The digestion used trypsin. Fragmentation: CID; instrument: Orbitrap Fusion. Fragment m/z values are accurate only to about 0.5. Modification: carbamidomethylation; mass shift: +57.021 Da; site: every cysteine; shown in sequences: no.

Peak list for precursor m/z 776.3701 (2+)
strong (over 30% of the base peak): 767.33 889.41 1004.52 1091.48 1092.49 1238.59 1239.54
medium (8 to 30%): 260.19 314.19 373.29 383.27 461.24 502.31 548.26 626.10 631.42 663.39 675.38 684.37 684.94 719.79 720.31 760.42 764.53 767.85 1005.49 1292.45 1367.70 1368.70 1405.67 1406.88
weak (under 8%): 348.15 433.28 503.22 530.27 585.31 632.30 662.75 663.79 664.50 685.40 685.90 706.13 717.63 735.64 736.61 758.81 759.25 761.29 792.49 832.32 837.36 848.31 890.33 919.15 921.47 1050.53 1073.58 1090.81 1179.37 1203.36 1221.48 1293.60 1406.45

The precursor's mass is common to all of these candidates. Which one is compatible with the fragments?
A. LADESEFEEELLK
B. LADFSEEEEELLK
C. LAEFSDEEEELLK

C

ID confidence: confident
Ion assignments: 260.19 [y2] | 314.19 [b3] | 373.29 [y3] | 433.28 [a4] | 461.24 [b4] | 502.31 [y4] | 503.22 [y4 M+1] | 530.27 [b5-H2O] | 548.26 [b5] | 631.42 [y5] | 632.30 [y5 M+1] | 663.39 [b6] | 675.38 [y11-H2O 2+] | 684.37 [y11 2+] | 720.31 [y12 2+] | 760.42 [y6] | 761.29 [y6 M+1] | 767.33 [precursor-H2O 2+] | 792.49 [b7] | 889.41 [y7] | 890.33 [y7 M+1] | 921.47 [b8] | 1004.52 [y8] | 1005.49 [y8 M+1] | 1050.53 [b9] | 1073.58 [y9-H2O] | 1091.48 [y9] | 1092.49 [y9 M+1] | 1179.37 [b10] | 1221.48 [y10-NH3] | 1238.59 [y10] | 1239.54 [y10 M+1] | 1292.45 [b11] | 1293.60 [b11 M+1] | 1367.70 [y11] | 1368.70 [y11 M+1] | 1405.67 [b12]